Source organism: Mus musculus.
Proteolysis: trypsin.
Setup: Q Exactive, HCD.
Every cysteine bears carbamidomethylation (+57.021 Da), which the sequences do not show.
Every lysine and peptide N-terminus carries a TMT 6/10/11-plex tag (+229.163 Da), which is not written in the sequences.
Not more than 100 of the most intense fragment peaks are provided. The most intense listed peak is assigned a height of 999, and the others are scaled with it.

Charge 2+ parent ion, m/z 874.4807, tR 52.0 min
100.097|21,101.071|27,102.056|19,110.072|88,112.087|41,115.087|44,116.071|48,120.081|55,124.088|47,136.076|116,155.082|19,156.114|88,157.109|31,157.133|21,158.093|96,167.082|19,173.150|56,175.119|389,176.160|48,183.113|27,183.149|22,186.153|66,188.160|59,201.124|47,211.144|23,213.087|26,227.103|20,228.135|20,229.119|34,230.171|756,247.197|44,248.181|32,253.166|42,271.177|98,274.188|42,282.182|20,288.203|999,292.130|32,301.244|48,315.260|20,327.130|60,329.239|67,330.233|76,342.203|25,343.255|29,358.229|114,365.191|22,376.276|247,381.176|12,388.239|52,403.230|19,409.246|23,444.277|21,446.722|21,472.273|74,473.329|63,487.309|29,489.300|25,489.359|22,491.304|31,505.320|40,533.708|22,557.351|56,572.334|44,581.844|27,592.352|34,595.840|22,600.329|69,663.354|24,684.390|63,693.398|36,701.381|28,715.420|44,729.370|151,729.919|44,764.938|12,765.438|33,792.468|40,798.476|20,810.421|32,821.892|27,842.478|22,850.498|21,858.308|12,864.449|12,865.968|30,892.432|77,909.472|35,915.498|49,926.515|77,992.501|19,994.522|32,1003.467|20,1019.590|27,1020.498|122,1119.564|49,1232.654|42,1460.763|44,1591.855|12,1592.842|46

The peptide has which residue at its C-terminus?
Arginine, i.e. R.

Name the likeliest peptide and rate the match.
QNQEYQVLLDIR
Estimated confidence: 99%

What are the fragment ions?
101.071 (imm(Q)), 102.056 (imm(E)), 112.087 (imm(R-NH3)), 136.076 (imm(Y)), 157.109 (y_1-H2O), 158.093 (y_1-NH3), 175.119 (y_1), 201.124 (int(LD-CO)), 228.135 (int(QV)), 229.119 (int(LD)), 230.171 (whole tag), 271.177 (y_2-NH3), 288.203 (y_2), 292.130 (int(YQ)), 330.233 (a_1), 342.203 (int(LLD)), 358.229 (b_1), 403.230 (y_3), 444.277 (a_2), 472.273 (b_2), 572.334 (a_3), 600.329 (b_3), 701.381 (a_4), 729.370 (b_4), 865.968 (p-NH3++), 892.432 (b_5), 992.501 (a_6), 1003.467 (b_6-NH3), 1019.590 (y_8), 1020.498 (b_6), 1119.564 (b_7), 1232.654 (b_8), 1460.763 (b_10)